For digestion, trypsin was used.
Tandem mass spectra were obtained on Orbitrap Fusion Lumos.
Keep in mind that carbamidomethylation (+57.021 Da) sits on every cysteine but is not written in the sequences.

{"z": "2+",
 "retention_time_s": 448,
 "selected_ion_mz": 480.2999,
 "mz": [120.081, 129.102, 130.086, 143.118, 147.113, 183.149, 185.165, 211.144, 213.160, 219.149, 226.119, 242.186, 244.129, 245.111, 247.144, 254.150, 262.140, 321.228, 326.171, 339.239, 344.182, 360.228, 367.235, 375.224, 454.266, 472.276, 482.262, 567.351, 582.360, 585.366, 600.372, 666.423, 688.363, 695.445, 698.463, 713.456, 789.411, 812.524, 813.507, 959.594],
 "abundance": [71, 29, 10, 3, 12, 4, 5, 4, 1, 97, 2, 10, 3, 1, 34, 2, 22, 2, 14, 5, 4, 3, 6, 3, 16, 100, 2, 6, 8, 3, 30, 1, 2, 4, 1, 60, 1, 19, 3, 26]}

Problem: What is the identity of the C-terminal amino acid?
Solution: That is lysine (K).

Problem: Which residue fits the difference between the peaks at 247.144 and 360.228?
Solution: The spacing of 113.084 matches leucine or isoleucine (L/I), whose residue mass is 113.084.

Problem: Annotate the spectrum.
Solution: y1 +K (147.11); y2 +D (262.14); y3 +I (375.22); y4 +P (472.28); y5 +K (600.37); y6 +I (713.46); y7 +V (812.52); b2 +FV (247.14); b3 +I (360.23); b6 +KPI (698.46); y1-H2O (129.10); y1-NH3 (130.09); y2-H2O (244.13); y2-NH3 (245.11); y4-H2O (454.27); y5-H2O (582.36); y6-H2O (695.45); a2 (219.15); p (959.59); PI-CO internal (183.15); VI-CO internal (185.17); PI internal (211.14); VI internal (213.16); IK internal (242.19); PID internal (326.17); IKP internal (339.24); Imm-F (120.08)

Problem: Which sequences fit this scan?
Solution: FVIKPIDK
Probability: 99%

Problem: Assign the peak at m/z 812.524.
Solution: Identity of m/z 812.524: y7 - the last 7 residues (VIKPIDK), charge 1+.

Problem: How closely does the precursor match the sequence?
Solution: theoretical_mz=480.2999; error=+0.1 ppm.

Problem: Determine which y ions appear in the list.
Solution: y1, y2, y3, y4, y5, y6 and y7.

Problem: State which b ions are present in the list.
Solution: b2, b3 and b6.